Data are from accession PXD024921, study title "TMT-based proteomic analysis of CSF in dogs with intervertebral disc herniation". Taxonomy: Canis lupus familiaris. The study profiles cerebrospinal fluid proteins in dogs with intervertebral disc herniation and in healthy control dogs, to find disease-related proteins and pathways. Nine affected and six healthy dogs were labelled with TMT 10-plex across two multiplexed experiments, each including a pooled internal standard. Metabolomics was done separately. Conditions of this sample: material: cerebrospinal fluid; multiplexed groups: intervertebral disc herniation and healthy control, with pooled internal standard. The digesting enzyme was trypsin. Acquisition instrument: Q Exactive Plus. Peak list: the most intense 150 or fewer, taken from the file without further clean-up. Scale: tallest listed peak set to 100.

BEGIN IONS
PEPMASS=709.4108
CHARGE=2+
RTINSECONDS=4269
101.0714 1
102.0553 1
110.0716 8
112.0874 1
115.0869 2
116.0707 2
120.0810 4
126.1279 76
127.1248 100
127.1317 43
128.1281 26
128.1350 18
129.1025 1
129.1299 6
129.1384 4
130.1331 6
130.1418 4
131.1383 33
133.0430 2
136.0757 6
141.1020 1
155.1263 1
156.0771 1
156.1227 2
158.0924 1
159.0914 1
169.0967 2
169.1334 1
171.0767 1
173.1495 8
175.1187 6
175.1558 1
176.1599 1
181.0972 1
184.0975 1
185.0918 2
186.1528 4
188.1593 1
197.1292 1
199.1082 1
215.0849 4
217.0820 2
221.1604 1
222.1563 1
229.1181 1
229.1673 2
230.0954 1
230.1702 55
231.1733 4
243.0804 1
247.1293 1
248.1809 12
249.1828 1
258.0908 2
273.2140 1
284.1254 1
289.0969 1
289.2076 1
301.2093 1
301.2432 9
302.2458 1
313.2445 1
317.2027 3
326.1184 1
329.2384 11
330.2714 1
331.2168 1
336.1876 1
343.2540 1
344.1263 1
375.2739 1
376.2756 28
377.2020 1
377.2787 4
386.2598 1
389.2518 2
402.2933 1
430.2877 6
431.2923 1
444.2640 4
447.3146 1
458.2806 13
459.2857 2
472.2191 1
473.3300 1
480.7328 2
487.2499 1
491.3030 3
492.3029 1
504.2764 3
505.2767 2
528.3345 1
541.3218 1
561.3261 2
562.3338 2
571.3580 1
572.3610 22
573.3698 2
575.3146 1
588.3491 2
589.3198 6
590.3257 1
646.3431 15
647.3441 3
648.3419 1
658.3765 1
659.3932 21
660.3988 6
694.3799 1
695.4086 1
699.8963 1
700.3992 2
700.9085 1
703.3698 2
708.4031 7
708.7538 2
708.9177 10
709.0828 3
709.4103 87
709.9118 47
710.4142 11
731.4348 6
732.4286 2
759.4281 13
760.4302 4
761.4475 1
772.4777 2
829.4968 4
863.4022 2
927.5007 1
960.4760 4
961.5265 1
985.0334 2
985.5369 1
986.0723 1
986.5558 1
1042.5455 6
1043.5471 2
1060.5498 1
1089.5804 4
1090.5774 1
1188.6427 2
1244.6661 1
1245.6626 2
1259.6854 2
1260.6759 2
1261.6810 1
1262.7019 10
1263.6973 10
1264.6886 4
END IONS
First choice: [TMT6plex]-VEMGLPADK[TMT6plex], probability 0.99
Modified residues: a TMT 6/10/11-plex tag on the N-terminus and a TMT 6/10/11-plex tag on K9; Precursor mass error: +1.3 ppm; Explained intensity: 75%; Cleavages seen: 7 of 8; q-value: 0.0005; Precursor neutral mass: 1416.807 Da
Peak assignments: 102.0553 imm. E, 126.1279 reporter ion, 127.1248 reporter ion, 127.1317 reporter ion, 128.1281 reporter ion, 128.1350 reporter ion, 129.1299 reporter ion, 129.1384 reporter ion, 130.1331 reporter ion, 130.1418 reporter ion, 131.1383 reporter ion, 230.1702 tag ion, 231.1733 tag ion 13C, 284.1254 internal-PAD, 301.2432 a1, 302.2458 a1 13C, 329.2384 b1, 376.2756 y1, 377.2787 y1 13C, 430.2877 a2, 431.2923 a2 13C, 458.2806 b2, 459.2857 b2 13C, 491.3030 y2, 492.3029 y2 13C, 561.3261 a3, 589.3198 b3, 590.3257 b3 13C, 646.3431 b4, 647.3441 b4 13C, 648.3419 b4 13C2, 659.3932 y4, 660.3988 y4 13C, 700.3992 prec-H2O^2+, 709.4103 prec^2+, 709.9118 prec^2+ 13C, 710.4142 prec^2+ 13C2, 731.4348 a5, 759.4281 b5, 760.4302 b5 13C, 772.4777 y5, 829.4968 y6, 1042.5455 b8, 1043.5471 b8 13C, 1089.5804 y8, 1090.5774 y8 13C